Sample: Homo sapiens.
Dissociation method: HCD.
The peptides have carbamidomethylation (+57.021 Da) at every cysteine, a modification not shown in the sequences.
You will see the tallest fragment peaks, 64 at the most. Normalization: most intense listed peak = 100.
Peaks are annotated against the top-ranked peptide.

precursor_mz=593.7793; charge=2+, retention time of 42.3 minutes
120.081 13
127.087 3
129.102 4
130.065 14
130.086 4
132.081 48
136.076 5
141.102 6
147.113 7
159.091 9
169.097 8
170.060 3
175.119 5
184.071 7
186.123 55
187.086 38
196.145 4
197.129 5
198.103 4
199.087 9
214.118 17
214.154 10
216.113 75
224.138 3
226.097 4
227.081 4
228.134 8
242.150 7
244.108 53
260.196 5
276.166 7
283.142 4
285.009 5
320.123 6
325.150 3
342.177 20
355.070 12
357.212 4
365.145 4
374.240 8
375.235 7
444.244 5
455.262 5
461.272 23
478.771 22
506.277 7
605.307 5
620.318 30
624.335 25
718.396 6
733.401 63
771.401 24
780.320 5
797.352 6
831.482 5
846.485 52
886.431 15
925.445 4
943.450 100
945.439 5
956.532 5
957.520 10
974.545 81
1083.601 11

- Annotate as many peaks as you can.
  m/z 147.113: y1
m/z 260.196: y2
m/z 374.240: y3
m/z 461.272: y4
m/z 624.335: y5
m/z 771.401: y6
m/z 886.431: y7
m/z 943.450: y8
m/z 244.108: b2
m/z 129.102: y1-H2O
m/z 130.086: y1-NH3
m/z 357.212: y3-NH3
m/z 444.244: y4-NH3
m/z 925.445: y8-H2O
m/z 226.097: b2-H2O
m/z 216.113: a2
m/z 320.123: internal GDF
m/z 365.145: internal YSN
m/z 120.081: imm. F
m/z 136.076: imm. Y
m/z 159.091: imm. W

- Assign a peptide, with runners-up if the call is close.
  {"GWGDFYSNIK": "firm, 99%"}

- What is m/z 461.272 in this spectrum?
  That peak, m/z 461.272, is y4: the last 4 residues (SNIK), charge 1+.

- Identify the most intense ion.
  The signal at m/z 943.450 corresponds to y8, namely the last 8 residues (GDFYSNIK), charge 1+.

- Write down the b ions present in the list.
  b2.

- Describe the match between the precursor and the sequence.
  The deviation from the calculated m/z of 593.7800 is -1.2 ppm.